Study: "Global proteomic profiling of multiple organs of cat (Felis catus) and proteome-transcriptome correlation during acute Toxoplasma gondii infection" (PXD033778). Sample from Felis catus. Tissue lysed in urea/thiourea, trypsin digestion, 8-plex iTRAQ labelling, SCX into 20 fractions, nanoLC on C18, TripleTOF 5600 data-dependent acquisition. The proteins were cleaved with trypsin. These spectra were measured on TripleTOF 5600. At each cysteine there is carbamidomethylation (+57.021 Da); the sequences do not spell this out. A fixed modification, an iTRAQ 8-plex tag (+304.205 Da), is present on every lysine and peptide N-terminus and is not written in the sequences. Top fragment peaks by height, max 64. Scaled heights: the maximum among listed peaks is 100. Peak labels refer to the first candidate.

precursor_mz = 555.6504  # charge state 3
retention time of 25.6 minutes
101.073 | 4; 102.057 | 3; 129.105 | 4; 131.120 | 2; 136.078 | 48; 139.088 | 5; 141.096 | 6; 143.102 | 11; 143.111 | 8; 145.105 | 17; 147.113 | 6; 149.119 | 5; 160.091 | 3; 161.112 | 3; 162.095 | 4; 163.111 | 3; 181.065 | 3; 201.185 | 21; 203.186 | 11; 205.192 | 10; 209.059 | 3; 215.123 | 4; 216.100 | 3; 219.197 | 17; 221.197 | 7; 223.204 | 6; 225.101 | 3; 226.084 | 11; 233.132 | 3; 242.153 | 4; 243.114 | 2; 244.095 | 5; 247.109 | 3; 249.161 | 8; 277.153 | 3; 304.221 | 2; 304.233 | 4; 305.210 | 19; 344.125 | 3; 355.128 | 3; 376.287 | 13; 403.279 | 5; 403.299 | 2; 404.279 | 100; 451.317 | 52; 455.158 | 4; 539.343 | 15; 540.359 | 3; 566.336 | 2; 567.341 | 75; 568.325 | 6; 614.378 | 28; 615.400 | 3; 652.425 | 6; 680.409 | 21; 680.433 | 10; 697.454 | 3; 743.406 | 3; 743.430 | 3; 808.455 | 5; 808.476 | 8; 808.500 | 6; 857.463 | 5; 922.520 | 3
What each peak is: 451.317 [y1+] | 614.378 [y2+] | 743.430 [y3+] | 857.463 [y4+] | 404.279 [b1+] | 567.341 [b2+] | 680.433 [b3+] | 808.476 [b4+] | 922.520 [b5+] | 376.287 [a1+] | 539.343 [a2+] | 652.425 [a3+] | 277.153 [int. YL] | 136.078 [imm Y] | 305.210 [intact tag]
Leading candidate: VYLQNEYK
ID confidence: 0.99
Mods: only the fixed ones | Molecular formula: C63[13C]14H121N17[15N]2O21 | Calculated mass: 1663.9395 Da | Mass error: -6.1 ppm | Matched intensity: 58% | Bond coverage: 7 of 7 | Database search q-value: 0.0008 | Protein's organism: Felis catus | Observed mass: 1663.929 Da | Residues the ladder does not order: none